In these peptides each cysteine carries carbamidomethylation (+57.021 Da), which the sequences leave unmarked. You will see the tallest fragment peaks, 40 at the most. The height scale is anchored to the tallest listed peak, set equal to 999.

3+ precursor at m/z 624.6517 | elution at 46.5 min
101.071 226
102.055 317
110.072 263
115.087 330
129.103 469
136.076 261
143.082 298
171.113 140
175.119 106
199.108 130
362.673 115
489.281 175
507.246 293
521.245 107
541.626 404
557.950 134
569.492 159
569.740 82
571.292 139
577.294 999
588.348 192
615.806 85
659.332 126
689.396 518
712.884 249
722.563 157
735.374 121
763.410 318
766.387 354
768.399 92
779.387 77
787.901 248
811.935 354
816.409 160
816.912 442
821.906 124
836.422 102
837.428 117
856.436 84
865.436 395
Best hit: AAPTGNERCP[+15.9949]LTVVQSR 35%
Measured neutral mass: 1870.933 Da
Peak assignments: 175.119: y1, 489.281: y4, 588.348: y5, 689.396: y6, 766.387: y13++, 816.912: y14++, 865.436: y15++, 577.294: y15+++, 143.082: b2, 856.436: y15-H2O++, 779.387: b8-H2O, 115.087: a2, 101.071: immonium Q, 102.055: immonium E

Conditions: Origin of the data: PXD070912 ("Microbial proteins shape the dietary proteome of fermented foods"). Enzymatic digestion was performed using trypsin. Tandem mass spectra were obtained on Orbitrap Exploris 480 by means of HCD fragmentation.